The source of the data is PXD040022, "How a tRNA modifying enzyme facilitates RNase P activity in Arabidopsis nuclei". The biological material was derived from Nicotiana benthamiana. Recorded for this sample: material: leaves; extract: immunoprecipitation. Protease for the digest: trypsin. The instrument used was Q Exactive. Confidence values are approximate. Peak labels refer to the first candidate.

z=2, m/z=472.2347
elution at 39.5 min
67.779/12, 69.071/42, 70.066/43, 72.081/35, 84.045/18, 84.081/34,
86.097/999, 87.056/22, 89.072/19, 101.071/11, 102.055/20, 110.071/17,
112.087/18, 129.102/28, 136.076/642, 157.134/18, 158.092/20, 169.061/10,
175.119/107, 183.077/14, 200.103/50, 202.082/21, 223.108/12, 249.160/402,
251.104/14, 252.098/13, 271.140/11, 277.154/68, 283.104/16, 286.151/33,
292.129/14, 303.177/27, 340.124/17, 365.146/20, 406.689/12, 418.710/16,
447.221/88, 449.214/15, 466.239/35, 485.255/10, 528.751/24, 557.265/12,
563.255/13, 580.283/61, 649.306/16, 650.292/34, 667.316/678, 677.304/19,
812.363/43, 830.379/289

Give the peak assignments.
Imm-Q-NH3 at 84.045, Imm-L/I at 86.097, Imm-N at 87.056, Imm-Q at 101.071, Imm-R-NH3 at 112.087, Imm-Y at 136.076, y(1)-NH3 at 158.092, y(1) at 175.119, int. SN at 202.082, int. YS-CO at 223.108, a(2) at 249.160, int. YS at 251.104, b(2) at 277.154, y(2)-NH3 at 286.151, int. YQ at 292.129, y(2) at 303.177, int. YSN at 365.146, y(6)-H2O^2 at 406.689, y(3)-NH3 at 449.214, y(3) at 466.239, y(4)-NH3 at 563.255, y(4) at 580.283, y(5)-H2O at 649.306, y(5)-NH3 at 650.292, y(5) at 667.316, y(6)-H2O at 812.363, y(6) at 830.379

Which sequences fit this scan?
IYSNYQR, secure

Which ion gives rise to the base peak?
m/z 86.097 = Imm-L/I; the immonium ion of leucine or isoleucine.

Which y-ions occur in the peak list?
y1, y2, y3, y4, y5 and y6.

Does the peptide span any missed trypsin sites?
No missed sites.